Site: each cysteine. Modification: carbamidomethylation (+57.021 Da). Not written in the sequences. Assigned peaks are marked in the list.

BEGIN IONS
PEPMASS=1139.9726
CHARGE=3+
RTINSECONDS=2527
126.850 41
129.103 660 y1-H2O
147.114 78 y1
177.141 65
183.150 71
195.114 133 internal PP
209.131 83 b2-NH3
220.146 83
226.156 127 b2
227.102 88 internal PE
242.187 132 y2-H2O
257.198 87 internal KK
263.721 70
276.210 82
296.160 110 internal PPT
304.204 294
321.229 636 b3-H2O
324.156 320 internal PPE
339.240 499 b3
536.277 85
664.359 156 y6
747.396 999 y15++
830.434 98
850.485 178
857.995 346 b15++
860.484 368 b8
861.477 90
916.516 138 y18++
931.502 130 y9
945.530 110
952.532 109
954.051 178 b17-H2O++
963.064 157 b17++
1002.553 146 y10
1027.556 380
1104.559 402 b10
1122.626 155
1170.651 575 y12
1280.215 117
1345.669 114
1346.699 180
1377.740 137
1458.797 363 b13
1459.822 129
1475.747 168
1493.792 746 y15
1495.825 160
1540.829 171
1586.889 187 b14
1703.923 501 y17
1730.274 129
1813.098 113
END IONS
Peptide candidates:
1. KPLPPTPEEDQILKKPLPPEPAAAPVSTSELK (confidence 0.90)
PTMs: none
Calculated mass: 3416.8807 Da
Precursor error: +4.5 ppm
Explained intensity: 71%
Bond coverage: 13 of 31
Species: Homo sapiens
Stretches of unproven order: K1-P2, P4-E8, E9-D10, Q11-L13, P16-L17, P18-E20, P21-A22, A24-V26, S27-L31

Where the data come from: The origin of the sample is Homo sapiens. Proteolysis: trypsin. Fragmentation method: HCD.